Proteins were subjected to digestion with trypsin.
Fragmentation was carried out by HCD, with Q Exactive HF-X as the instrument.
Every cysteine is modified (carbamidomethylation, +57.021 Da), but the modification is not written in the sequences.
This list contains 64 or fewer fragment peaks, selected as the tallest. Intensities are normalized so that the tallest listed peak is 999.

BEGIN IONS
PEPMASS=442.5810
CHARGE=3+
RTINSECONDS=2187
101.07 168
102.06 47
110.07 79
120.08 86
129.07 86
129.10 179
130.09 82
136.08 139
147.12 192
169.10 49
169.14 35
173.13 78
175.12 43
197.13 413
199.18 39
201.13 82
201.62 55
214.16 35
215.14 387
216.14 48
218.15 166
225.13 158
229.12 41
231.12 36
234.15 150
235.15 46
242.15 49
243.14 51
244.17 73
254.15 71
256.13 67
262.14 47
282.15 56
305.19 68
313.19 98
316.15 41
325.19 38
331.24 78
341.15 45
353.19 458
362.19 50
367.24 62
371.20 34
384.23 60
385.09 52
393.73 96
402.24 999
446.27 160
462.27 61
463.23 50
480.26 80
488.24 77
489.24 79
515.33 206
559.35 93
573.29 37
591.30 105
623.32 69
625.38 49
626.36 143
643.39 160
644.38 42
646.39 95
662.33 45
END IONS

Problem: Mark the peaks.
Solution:
ion	m/z
Q immonium	101.07
a1+	102.06
H immonium	110.07
y1-H2O+	129.10
y1-NH3+	130.09
y1+	147.12
y2-NH3+	201.13
a2+	215.14
y2+	218.15
b2-H2O+	225.13
b2+	243.14
int SLD	316.15
y3+	331.24
b3-H2O+	362.19
y4+	446.27
b4-H2O+	463.23
int IHTQ	480.26
b9-H2O++	489.24
y5+	559.35
b5-H2O+	591.30
y6+	646.39
b6-H2O+	662.33

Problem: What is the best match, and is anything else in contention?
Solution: EIHTQASLDIAK
Estimated probability: 99%
Runners-up: -